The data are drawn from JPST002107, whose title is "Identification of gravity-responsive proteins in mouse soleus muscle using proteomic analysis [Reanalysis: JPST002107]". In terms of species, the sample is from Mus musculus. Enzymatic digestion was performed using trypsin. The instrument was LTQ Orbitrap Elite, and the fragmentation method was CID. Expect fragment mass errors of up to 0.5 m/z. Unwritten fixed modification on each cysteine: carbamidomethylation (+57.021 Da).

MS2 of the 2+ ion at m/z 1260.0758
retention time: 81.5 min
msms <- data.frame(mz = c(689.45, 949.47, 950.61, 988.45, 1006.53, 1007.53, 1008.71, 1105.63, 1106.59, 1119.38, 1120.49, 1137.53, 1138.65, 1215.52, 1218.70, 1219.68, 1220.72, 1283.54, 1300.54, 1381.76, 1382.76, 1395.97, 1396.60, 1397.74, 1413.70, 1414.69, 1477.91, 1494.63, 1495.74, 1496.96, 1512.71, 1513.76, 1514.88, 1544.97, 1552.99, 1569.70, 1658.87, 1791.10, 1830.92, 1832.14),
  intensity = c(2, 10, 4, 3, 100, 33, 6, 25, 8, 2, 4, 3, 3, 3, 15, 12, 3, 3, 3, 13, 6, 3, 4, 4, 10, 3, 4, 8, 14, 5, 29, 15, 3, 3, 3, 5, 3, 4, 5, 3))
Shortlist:
  VTGDEWGDNYYLVGPYTEQGVR as its M+1 isotope (confidence 0.90)
Modified residues: none
Matched intensity: 90%
From protein: Glycogen [starch] synthase, muscle (Gys1, Q9Z1E4)
Species: Mus musculus
Measured neutral mass: 2518.137 Da (M+1 peak)
Identified fragments: 689.45 (y6) | 949.47 (y8) | 1006.53 (y9) | 1105.63 (y10) | 1218.70 (y11) | 1381.76 (y12) | 1658.87 (y14) | 1830.92 (y16) | 1137.53 (b10) | 1300.54 (b11) | 1413.70 (b12) | 1512.71 (b13) | 1569.70 (b14) | 988.45 (y9-H2O) | 1119.38 (b10-H2O) | 1120.49 (b10-NH3) | 1283.54 (b11-NH3) | 1396.60 (b12-NH3) | 1494.63 (b13-H2O) | 1495.74 (b13-NH3) | 950.61 (y8 M+1) | 1007.53 (y9 M+1) | 1106.59 (y10 M+1) | 1138.65 (b10 M+1) | 1219.68 (y11 M+1) | 1382.76 (y12 M+1) | 1397.74 (b12-NH3 M+1) | 1414.69 (b12 M+1) | 1513.76 (b13 M+1)